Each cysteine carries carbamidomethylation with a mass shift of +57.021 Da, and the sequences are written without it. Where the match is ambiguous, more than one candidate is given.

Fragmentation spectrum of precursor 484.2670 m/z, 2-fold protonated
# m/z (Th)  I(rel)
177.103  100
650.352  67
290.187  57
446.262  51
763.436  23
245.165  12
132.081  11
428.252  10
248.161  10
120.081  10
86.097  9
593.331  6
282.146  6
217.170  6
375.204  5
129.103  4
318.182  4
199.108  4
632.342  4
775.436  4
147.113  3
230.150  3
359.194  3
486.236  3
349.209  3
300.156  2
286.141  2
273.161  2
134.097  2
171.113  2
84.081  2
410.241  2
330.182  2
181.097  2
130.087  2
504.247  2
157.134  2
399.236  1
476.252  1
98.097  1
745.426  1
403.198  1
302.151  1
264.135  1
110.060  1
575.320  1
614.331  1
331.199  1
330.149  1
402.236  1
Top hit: not identified

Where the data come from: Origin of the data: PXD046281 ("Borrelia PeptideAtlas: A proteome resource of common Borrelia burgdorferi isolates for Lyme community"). The sample derives from Borreliella burgdorferi. Sample conditions: run type: fraction series; strain: B31-5A4; extract: total proteome, high pH reversed-phase fractionation; fraction: fraction 11.